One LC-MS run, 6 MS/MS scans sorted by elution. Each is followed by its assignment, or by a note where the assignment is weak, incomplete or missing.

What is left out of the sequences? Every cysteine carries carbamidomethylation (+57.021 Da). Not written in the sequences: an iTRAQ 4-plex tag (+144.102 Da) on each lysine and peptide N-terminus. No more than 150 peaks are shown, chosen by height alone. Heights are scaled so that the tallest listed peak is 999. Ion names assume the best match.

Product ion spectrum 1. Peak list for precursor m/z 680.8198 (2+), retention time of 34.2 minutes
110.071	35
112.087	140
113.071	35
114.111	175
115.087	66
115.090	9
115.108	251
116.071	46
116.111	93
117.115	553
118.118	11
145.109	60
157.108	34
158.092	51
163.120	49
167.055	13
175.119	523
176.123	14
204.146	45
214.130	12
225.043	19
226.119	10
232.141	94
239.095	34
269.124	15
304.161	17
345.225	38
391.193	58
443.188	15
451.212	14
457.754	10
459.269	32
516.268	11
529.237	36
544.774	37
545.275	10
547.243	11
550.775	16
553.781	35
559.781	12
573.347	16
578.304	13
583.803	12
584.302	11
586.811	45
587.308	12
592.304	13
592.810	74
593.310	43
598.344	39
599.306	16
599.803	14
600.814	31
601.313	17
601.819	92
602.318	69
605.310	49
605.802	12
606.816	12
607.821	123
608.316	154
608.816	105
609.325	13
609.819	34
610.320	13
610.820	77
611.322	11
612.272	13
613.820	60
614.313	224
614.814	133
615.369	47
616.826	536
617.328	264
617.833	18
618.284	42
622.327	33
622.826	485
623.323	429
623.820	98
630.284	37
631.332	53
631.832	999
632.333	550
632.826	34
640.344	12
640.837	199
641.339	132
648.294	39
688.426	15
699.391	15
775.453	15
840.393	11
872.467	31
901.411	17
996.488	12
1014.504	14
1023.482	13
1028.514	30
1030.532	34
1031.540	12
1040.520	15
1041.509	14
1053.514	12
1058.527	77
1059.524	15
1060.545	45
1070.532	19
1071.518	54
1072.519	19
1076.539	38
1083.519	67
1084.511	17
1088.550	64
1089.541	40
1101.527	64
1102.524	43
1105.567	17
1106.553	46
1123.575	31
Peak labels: 112.087 imm(R-NH3), 114.111 reporter ion, 115.108 reporter ion, 116.111 reporter ion, 117.115 reporter ion, 118.118 reporter ion M+1, 145.109 cleaved tag, 157.108 y1-H2O, 158.092 y1-NH3, 175.119 y1, 176.123 y1 M+1, 204.146 a1, 232.141 b1, 304.161 y2, 345.225 b2, 391.193 y3, 459.269 b3, 516.268 y9-H3PO4 2+, 544.774 b9-H3PO4 2+, 545.275 b9-H3PO4 2+ M+1, 547.243 y5-H3PO4, 598.344 b4-NH3, 615.369 b4, 631.832 prec-H3PO4 2+, 632.333 prec-H3PO4 2+ M+1, 648.294 y6-H3PO4, 699.391 b5-NH3, 872.467 b7-H3PO4, 1088.550 b9-H3PO4
Peptide matches:
* SINRTSS(ph)SER	toss-up
* SINRTS(ph)SSER	long shot

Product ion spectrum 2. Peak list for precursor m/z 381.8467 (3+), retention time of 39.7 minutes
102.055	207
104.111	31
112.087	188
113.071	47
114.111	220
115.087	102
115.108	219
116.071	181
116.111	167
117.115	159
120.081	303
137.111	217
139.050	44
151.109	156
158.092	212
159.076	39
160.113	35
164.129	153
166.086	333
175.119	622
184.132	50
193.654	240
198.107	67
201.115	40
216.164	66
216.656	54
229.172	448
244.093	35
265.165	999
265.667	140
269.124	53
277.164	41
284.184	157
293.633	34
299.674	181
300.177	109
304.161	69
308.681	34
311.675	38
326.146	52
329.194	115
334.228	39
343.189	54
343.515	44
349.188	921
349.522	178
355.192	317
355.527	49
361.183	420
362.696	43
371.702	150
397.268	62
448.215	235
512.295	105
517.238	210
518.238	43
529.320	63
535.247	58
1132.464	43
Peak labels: 102.055 imm(E), 112.087 imm(R-NH3), 114.111 reporter ion, 115.108 reporter ion, 116.111 reporter ion, 117.115 reporter ion, 151.109 b1 2+, 158.092 y1-NH3, 175.119 y1, 265.165 b3 2+, 265.667 b3 2+ M+1, 299.674 b4-H3PO4 2+, 300.177 b4-H3PO4 2+ M+1, 304.161 y2, 343.189 b5-H3PO4 2+, 349.188 prec-H3PO4 3+, 349.522 prec-H3PO4 3+ M+1, 361.183 y3, 371.702 b6-H3PO4 2+, 397.268 b2-NH3, 448.215 y4, 512.295 b3-NH3, 517.238 y5-H3PO4, 518.238 y5-H3PO4 M+1, 529.320 b3
Peptide matches:
* RLDS(ph)SGER	very likely
Precursor mass error: -1.8 ppm; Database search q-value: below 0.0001

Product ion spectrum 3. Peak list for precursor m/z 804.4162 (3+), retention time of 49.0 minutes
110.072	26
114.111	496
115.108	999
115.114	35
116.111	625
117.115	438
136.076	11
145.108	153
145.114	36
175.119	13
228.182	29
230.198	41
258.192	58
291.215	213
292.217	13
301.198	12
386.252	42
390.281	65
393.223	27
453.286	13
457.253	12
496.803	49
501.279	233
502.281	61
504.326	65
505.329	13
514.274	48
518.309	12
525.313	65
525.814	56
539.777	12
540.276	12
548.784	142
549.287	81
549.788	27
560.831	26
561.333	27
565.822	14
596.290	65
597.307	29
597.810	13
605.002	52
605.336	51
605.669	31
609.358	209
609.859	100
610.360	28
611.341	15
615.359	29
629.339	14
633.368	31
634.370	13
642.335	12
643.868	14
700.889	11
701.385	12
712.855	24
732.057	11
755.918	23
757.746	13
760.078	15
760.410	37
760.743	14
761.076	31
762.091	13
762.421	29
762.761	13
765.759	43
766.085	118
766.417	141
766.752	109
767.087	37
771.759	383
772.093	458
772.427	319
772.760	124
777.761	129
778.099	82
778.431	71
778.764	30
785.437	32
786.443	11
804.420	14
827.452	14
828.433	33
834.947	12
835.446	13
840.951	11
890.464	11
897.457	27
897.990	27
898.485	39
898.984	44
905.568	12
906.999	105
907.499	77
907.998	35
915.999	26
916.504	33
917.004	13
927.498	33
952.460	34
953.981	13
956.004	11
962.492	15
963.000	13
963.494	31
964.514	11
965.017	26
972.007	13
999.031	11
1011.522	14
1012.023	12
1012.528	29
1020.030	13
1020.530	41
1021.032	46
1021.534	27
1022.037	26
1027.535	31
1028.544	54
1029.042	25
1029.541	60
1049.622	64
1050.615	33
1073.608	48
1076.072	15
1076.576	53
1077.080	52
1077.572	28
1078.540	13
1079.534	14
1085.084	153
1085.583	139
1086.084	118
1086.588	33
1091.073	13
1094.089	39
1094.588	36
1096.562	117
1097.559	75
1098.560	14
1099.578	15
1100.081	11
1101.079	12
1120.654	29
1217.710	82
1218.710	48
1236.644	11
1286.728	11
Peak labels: 114.111 reporter ion, 115.108 reporter ion, 115.114 reporter ion, 116.111 reporter ion, 117.115 reporter ion, 145.108 cleaved tag, 230.198 a1, 258.192 b1, 291.215 y1, 292.217 y1 M+1, 386.252 b2, 390.281 y2, 393.223 b5 2+, 453.286 y5 2+, 457.253 b6 2+, 496.803 y6 2+, 501.279 b3, 502.281 b3 M+1, 504.326 y3, 505.329 y3 M+1, 514.274 b7 2+, 525.313 y7 2+, 525.814 y7 2+ M+1, 548.784 b8-H3PO4 2+, 549.287 b8-H3PO4 2+ M+1, 549.788 b8-H3PO4 2+ M+2, 560.831 y8 2+, 561.333 y8 2+ M+1, 597.307 b9-H3PO4 2+, 597.810 b9-H3PO4 2+ M+1, 609.358 y9 2+, 609.859 y9 2+ M+1, 610.360 y9 2+ M+2, 615.359 y4-H2O, 629.339 b4, 633.368 y4, 634.370 y4 M+1, 643.868 y10-H3PO4 2+, 700.889 y11-H3PO4 2+, 701.385 y11-H3PO4 2+ M+1, 771.759 prec-H3PO4 3+, 772.093 prec-H3PO4 3+ M+1, 772.427 prec-H3PO4 3+ M+2, 772.760 prec-H3PO4 3+ M+3, 785.437 b5, 786.443 b5 M+1, 804.420 prec 3+, 840.951 b13-H3PO4 2+, 905.568 y5, 906.999 y14-H3PO4 2+, 907.499 y14-H3PO4 2+ M+1, 907.998 y14-H3PO4 2+ M+2, 962.492 b15-H3PO4 2+, 963.000 b15-H3PO4 2+ M+1, 964.514 y15-H3PO4 2+, 1027.535 b7, 1028.544 y16-H3PO4 2+, 1029.042 y16-H3PO4 2+ M+1, 1029.541 y16-H3PO4 2+ M+2, 1049.622 y7, 1096.562 b8-H3PO4, 1097.559 b8-H3PO4 M+1, 1098.560 b8-H3PO4 M+2, 1120.654 y8, 1217.710 y9, 1218.710 y9 M+1, 1286.728 y10-H3PO4
Peptide matches:
* LQDQRQNS(ph)PAGSKENVK	near certain
Precursor mass error: -2.6 ppm; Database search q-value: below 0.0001

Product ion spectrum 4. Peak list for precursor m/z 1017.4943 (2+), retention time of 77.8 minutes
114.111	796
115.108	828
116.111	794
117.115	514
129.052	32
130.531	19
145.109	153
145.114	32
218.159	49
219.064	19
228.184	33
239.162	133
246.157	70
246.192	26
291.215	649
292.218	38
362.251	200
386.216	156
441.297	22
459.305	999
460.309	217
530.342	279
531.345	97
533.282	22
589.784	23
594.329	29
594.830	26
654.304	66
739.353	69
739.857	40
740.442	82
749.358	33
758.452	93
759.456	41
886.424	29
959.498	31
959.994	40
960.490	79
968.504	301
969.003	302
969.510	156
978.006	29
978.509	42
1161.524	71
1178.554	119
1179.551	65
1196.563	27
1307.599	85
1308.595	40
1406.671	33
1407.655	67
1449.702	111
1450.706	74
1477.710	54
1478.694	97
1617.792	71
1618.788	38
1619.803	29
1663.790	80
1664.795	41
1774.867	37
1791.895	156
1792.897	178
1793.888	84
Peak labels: 114.111 reporter ion, 115.108 reporter ion, 116.111 reporter ion, 117.115 reporter ion, 145.109 cleaved tag, 218.159 a1, 246.157 b1, 291.215 y1, 292.218 y1 M+1, 362.251 y2, 386.216 b3-H3PO4, 441.297 y3-H2O, 459.305 y3, 460.309 y3 M+1, 530.342 y4, 531.345 y4 M+1, 533.282 b4-H3PO4, 589.784 b10-H3PO4 2+, 594.329 y10 2+, 594.830 y10 2+ M+1, 654.304 b11-H3PO4 2+, 739.353 b13-H3PO4 2+, 739.857 b13-H3PO4 2+ M+1, 740.442 y6-H2O, 749.358 b6-H3PO4, 758.452 y6, 759.456 y6 M+1, 968.504 prec-H3PO4 2+, 969.003 prec-H3PO4 2+ M+1, 969.510 prec-H3PO4 2+ M+2, 1178.554 b10-H3PO4, 1179.551 b10-H3PO4 M+1, 1307.599 b11-H3PO4, 1308.595 b11-H3PO4 M+1, 1406.671 b12-H3PO4, 1477.710 b13-H3PO4
Peptide matches:
* TAS(ph)FSESRADEVAPAK	very likely
Precursor mass error: +1.5 ppm; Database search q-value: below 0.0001

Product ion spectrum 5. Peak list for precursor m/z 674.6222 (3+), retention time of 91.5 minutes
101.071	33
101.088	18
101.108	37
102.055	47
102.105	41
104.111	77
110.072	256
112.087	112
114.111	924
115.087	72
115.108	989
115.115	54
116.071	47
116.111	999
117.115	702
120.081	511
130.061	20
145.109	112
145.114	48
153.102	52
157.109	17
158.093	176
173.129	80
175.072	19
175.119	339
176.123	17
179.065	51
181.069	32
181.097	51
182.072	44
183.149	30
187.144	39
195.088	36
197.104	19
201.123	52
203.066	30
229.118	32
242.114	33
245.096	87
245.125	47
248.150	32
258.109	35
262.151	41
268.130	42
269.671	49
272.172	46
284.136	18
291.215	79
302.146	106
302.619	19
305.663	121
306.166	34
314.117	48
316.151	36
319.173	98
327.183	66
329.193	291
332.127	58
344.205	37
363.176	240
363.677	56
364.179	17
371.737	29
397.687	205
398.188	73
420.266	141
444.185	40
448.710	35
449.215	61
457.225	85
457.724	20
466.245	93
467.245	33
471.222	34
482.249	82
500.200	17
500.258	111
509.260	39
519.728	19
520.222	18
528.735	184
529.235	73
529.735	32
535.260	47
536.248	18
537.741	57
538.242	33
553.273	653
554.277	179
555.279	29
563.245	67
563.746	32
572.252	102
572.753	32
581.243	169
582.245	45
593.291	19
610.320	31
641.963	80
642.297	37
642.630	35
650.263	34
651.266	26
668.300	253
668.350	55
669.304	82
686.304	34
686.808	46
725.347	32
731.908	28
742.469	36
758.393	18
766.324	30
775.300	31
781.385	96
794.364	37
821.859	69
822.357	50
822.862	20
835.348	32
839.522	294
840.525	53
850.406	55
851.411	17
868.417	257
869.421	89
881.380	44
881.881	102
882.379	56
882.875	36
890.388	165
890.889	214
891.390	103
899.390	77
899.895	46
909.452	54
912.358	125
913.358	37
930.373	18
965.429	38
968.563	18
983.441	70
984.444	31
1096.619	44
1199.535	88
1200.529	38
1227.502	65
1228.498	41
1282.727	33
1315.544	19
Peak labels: 110.072 imm(H), 112.087 imm(R-NH3), 114.111 reporter ion, 115.108 reporter ion, 115.115 reporter ion, 116.111 reporter ion, 117.115 reporter ion, 120.081 imm(F), 145.109 cleaved tag, 157.109 y1-H2O, 158.093 y1-NH3, 173.129 internal SL-CO, 175.072 internal DS-CO, 175.119 y1, 176.123 y1 M+1, 201.123 internal SL, 203.066 internal DS, 229.118 internal LD, 245.125 y2-NH3, 248.150 b3 2+, 262.151 y2, 302.146 y3-NH3, 305.663 b4 2+, 306.166 b4 2+ M+1, 316.151 internal DSL, 319.173 y3, 363.176 b5 2+, 363.677 b5 2+ M+1, 364.179 b5 2+ M+2, 397.687 b6-H3PO4 2+, 398.188 b6-H3PO4 2+ M+1, 444.185 internal GRDD, 449.215 y4-NH3, 466.245 y4, 467.245 y4 M+1, 471.222 b7-H3PO4 2+, 528.735 b8-H3PO4 2+, 529.235 b8-H3PO4 2+ M+1, 529.735 b8-H3PO4 2+ M+2, 535.260 y5-H2O, 536.248 y5-NH3, 553.273 y5, 554.277 y5 M+1, 555.279 y5 M+2, 572.252 b9-H3PO4 2+, 572.753 b9-H3PO4 2+ M+1, 593.291 b4-NH3, 610.320 b4, 641.963 prec-H3PO4 3+, 642.297 prec-H3PO4 3+ M+1, 642.630 prec-H3PO4 3+ M+2, 668.300 y6, 669.304 y6 M+1, 686.304 b11-H3PO4 2+, 686.808 b11-H3PO4 2+ M+1, 725.347 b5, 781.385 y7, 794.364 b6-H3PO4, 821.859 y15-H3PO4 2+, 822.357 y15-H3PO4 2+ M+1, 822.862 y15-H3PO4 2+ M+2, 850.406 y8-H2O, 851.411 y8-H2O M+1, 868.417 y8, 869.421 y8 M+1, 965.429 y9-H2O, 983.441 y9, 984.444 y9 M+1, 1199.535 y11-H3PO4, 1200.529 y11-H3PO4 M+1
Peptide matches:
* HGRDDS(ph)FDSLDSFGSR	near certain
Precursor mass error: +2.5 ppm; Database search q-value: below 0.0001

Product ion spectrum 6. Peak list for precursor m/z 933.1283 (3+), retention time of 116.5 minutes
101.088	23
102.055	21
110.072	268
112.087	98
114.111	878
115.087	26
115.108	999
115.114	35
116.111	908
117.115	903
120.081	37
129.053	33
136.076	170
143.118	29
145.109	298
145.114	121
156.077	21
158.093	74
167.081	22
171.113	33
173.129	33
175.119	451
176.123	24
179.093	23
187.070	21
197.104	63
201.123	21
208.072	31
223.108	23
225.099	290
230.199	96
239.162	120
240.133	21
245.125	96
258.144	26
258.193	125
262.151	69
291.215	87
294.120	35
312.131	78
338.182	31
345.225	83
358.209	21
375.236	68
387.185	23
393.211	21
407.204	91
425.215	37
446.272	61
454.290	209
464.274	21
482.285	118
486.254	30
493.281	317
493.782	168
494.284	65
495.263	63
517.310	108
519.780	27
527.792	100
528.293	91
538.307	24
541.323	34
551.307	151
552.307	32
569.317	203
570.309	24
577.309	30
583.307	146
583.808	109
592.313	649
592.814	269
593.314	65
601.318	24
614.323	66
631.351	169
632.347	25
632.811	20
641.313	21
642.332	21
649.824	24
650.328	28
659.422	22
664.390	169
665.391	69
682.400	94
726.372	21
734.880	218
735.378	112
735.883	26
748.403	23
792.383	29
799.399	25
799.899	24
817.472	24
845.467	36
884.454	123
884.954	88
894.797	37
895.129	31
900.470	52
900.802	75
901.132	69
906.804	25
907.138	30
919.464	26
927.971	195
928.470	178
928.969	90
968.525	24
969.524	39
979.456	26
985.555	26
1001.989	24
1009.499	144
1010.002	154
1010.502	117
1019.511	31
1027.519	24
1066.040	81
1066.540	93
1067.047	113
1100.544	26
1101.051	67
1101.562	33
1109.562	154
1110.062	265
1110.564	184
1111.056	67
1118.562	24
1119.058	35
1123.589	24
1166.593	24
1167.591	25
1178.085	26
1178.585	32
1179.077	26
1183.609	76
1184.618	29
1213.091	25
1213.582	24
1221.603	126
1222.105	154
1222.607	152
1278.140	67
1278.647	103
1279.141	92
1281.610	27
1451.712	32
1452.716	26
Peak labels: 102.055 imm(E), 110.072 imm(H), 112.087 imm(R-NH3), 114.111 reporter ion, 115.108 reporter ion, 115.114 reporter ion, 116.111 reporter ion, 117.115 reporter ion, 136.076 imm(Y), 143.118 internal GI-CO, 145.109 cleaved tag, 158.093 y1-NH3, 171.113 internal GI, 173.129 internal SL-CO, 175.119 y1, 176.123 y1 M+1, 187.070 internal EG, 197.104 internal SH-CO, 201.123 internal SL, 225.099 internal SH, 230.199 a1, 240.133 internal SGI-H2O, 245.125 y2-NH3, 258.144 internal SGI, 258.193 b1, 262.151 y2, 294.120 internal SHS-H2O, 312.131 internal SHS, 338.182 internal HSL, 345.225 b2, 358.209 y3-NH3, 375.236 y3, 387.185 internal SGIE, 425.215 internal SHSL, 446.272 y4, 454.290 a3, 464.274 b3-H2O, 482.285 b3, 486.254 b8-H2O 2+, 493.281 y9 2+, 493.782 y9 2+ M+1, 494.284 y9 2+ M+2, 495.263 b8 2+, 517.310 y5, 527.792 y10-H3PO4 2+, 528.293 y10-H3PO4 2+ M+1, 541.323 a4, 551.307 b4-H2O, 552.307 b4-H2O M+1, 569.317 b4, 592.313 y11-H3PO4 2+, 592.814 y11-H3PO4 2+ M+1, 593.314 y11-H3PO4 2+ M+2, 614.323 y6-NH3, 631.351 y6, 649.824 y12-H3PO4 2+, 650.328 y12-H3PO4 2+ M+1, 664.390 b5-H2O, 665.391 b5-H2O M+1, 682.400 b5, 734.880 y14-H3PO4 2+, 735.378 y14-H3PO4 2+ M+1, 735.883 y14-H3PO4 2+ M+2, 799.399 y15-H3PO4 2+, 799.899 y15-H3PO4 2+ M+1, 817.472 a6, 845.467 b6, 884.454 y17-H3PO4 2+, 884.954 y17-H3PO4 2+ M+1, 900.470 prec-H3PO4 3+, 900.802 prec-H3PO4 3+ M+1, 901.132 prec-H3PO4 3+ M+2, 927.971 y18-H3PO4 2+, 928.470 y18-H3PO4 2+ M+1, 928.969 y18-H3PO4 2+ M+2, 968.525 y9-NH3, 985.555 y9, 1009.499 y19-H3PO4 2+, 1010.002 y19-H3PO4 2+ M+1, 1010.502 y19-H3PO4 2+ M+2, 1066.040 y20-H3PO4 2+, 1066.540 y20-H3PO4 2+ M+1, 1067.047 y20-H3PO4 2+ M+2, 1109.562 y21-H3PO4 2+, 1110.062 y21-H3PO4 2+ M+1, 1110.564 y21-H3PO4 2+ M+2, 1178.085 y22-H3PO4 2+, 1178.585 y22-H3PO4 2+ M+1, 1183.609 y11-H3PO4, 1184.618 y11-H3PO4 M+1, 1221.603 y23-H3PO4 2+, 1222.105 y23-H3PO4 2+ M+1, 1222.607 y23-H3PO4 2+ M+2
Peptide matches:
* ISHSLYSGIEGLDES(ph)PTRNAALSR	near certain
Precursor mass error: +2.3 ppm; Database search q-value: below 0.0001

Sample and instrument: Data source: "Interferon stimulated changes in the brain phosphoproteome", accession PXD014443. Organism: Mus musculus. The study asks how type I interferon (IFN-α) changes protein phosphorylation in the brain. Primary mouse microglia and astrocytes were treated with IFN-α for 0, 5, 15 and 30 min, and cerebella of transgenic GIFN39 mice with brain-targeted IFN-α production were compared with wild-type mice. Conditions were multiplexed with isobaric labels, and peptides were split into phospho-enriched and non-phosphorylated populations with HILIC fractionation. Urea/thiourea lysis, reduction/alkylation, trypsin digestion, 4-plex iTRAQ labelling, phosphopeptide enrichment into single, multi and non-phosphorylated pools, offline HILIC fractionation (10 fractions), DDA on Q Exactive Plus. Sample details: material: primary astrocytes; extract: singly phosphorylated peptides; fraction: 2. The peptides result from digestion with trypsin.